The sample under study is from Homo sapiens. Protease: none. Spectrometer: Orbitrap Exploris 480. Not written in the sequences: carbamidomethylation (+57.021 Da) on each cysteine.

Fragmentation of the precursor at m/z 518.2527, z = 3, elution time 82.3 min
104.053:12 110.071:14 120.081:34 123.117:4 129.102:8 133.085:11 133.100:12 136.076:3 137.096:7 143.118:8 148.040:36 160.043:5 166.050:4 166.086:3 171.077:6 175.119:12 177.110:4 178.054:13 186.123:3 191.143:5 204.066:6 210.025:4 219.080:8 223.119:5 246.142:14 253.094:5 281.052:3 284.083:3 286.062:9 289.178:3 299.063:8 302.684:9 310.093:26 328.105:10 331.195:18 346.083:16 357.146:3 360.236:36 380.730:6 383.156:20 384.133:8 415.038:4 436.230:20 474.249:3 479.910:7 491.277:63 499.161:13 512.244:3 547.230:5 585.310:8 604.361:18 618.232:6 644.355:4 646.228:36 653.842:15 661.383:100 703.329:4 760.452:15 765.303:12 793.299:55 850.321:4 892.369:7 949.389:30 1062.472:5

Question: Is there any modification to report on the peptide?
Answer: Nope.

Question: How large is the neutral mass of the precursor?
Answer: Subtract 1.00728 from the m/z and multiply the result by 3: 1551.736 Da.

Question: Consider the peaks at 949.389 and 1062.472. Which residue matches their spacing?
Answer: The distance between the peaks is 113.083, which fits the residue mass of leucine or isoleucine (L/I), 113.084.

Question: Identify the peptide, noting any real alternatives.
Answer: DMHDFFVGLMGKR (confidence 99%)

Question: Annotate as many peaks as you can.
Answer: 661.38 = y6, 491.28 = y4, 793.30 = b6, 360.24 = y3, 646.23 = b5, 120.08 = imm. F, 949.39 = b8, 436.23 = y11 3+, 604.36 = y5, 331.20 = y6 2+, 760.45 = y7, 653.84 = y11 2+, 110.07 = imm. H, 246.14 = y4 2+, 499.16 = b4, 175.12 = y1, 765.30 = a6, 104.05 = imm. M, 302.68 = y5 2+, 585.31 = y10 2+, 219.08 = a2, 384.13 = b3, 892.37 = b7, 479.91 = y12 3+, 380.73 = y7 2+, 618.23 = a5, 253.09 = internal-HD, 1062.47 = b9, 547.23 = internal-HDFF, 644.36 = y6-NH3, 512.24 = precursor-H2O 3+, 474.25 = y4-NH3, 186.12 = internal-GK